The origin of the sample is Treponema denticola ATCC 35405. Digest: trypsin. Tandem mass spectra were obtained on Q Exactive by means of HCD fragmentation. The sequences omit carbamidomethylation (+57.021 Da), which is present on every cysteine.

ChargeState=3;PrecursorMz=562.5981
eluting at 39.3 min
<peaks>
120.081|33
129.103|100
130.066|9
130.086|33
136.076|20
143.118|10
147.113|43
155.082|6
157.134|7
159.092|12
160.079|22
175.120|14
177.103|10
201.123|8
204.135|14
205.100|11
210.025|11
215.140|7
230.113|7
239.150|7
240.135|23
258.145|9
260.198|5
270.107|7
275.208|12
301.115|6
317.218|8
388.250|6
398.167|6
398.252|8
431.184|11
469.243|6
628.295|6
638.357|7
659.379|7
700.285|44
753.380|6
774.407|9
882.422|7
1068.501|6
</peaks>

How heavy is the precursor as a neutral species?
1684.772 Da, i.e. (m/z − 1.00728) × 3.

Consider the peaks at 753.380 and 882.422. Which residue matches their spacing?
Spacing 129.042 -> glutamate (E), residue mass 129.043.

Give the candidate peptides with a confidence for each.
{"MTQKEWEDSFEKK": "firm"}

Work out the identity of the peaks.
120.081 F immonium; 129.103 y1-H2O; 130.086 y1-NH3; 147.113 y1; 159.092 W immonium; 205.100 a2; 275.208 y2; 638.357 y5; 753.380 y6; 882.422 y7; 1068.501 y8

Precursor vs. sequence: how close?
The computed m/z is 562.5995; the error is therefore -2.5 ppm.

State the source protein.
Uncharacterized protein (TDE_0503, Q73QE0), residues 13 to 25.

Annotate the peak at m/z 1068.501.
At m/z 1068.501: y8, corresponding to the last 8 residues (WEDSFEKK), charge 1+.